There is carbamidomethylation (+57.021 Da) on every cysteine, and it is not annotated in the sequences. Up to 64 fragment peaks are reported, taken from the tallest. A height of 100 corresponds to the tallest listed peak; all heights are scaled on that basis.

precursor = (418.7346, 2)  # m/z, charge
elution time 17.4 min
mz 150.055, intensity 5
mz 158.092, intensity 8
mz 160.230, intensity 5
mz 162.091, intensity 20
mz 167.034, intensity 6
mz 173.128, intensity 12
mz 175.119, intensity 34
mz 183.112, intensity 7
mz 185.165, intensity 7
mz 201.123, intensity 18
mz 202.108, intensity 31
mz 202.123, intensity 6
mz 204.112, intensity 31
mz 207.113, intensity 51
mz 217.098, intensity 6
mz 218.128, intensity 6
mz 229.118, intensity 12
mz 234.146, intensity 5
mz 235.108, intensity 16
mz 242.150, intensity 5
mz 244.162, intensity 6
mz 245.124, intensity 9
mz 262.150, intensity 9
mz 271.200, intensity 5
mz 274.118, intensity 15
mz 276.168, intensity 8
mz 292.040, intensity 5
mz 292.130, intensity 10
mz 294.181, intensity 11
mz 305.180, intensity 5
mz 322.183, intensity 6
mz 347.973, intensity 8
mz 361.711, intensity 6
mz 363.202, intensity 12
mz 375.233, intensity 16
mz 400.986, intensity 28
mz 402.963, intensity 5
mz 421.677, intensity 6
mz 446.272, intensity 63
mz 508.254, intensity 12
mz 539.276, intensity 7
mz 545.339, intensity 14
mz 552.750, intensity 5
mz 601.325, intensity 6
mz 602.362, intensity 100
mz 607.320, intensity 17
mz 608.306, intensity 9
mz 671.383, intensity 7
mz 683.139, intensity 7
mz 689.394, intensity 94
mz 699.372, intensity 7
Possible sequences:
- FSGVAISR: 99%
Modifications: none
Precursor error: -0.7 ppm
Intensity explained: 60%
Bond coverage: 7 of 7
Residues whose order the peaks leave open: none
Identified fragments:
  602.362 y6
  689.394 y7
  446.272 y4
  207.113 a2
  175.119 y1
  201.123 internal IS
  235.108 b2
  375.233 y3
  274.118 b3-H2O
  545.339 y5
  173.128 internal IS-CO
  292.130 b3
  245.124 y2-NH3
  262.150 y2
  158.092 y1-NH3
  183.112 internal IS-H2O
  671.383 y7-H2O
  217.098 b2-H2O

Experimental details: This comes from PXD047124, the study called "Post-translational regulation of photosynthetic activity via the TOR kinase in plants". Sample from Nicotiana benthamiana. Sample conditions: material: leaf; treatment: biotin labelling; extract: streptavidin enrichment of biotinylated proteins. The enzyme used for digestion was trypsin. Which instrument and fragmentation? Q Exactive and HCD.